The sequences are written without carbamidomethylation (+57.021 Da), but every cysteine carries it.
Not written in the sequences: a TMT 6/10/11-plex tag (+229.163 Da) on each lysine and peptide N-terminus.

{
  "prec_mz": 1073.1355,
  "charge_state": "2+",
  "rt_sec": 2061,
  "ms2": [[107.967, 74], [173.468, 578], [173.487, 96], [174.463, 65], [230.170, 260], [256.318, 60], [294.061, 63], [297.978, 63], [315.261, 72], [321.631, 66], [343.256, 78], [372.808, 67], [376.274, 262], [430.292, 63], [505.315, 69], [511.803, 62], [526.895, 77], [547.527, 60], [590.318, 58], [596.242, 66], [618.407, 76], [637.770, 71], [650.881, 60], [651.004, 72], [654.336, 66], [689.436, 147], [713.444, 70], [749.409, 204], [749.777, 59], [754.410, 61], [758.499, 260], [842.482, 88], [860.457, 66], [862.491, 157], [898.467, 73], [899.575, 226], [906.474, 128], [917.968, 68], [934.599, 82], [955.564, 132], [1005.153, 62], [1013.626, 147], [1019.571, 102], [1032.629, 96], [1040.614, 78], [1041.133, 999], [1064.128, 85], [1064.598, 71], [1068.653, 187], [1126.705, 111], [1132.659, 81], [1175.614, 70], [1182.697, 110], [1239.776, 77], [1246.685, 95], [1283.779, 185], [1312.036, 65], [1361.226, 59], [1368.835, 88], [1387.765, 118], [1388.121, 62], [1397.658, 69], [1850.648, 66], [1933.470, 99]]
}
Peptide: ISM(+15.99)TVELINPIAIEK
Estimated confidence: confident, 99%
Other possibilities: -
Calculated mass: 2144.2532 Da
Mass error: +1.5 ppm
Cleavages seen: 11 of 14
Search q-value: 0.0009
Protein's organism: Chlamydomonas reinhardtii
Observed mass: 2144.256 Da
Peak identities:
intact tag	230.170
a1	315.261
b1	343.256
y1	376.274
b2	430.292
y2	505.315
y3	618.407
y4	689.436
b5-CH4SO	713.444
b6-CH4SO	842.482
y6	899.575
b6	906.474
b7-CH4SO	955.564
y7	1013.626
b7	1019.571
parent-CH4SO^2	1041.133
parent-H2O^2	1064.128
b8-CH4SO	1068.653
y8	1126.705
b8	1132.659
b9-CH4SO	1182.697
y9	1239.776
b9	1246.685
y10	1368.835

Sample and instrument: The sample under study is from Chlamydomonas reinhardtii. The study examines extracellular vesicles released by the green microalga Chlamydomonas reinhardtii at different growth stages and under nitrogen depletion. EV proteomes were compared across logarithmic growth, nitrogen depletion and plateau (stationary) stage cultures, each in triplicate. Digestion was done with trypsin. Instrument and fragmentation method: Orbitrap Fusion, HCD.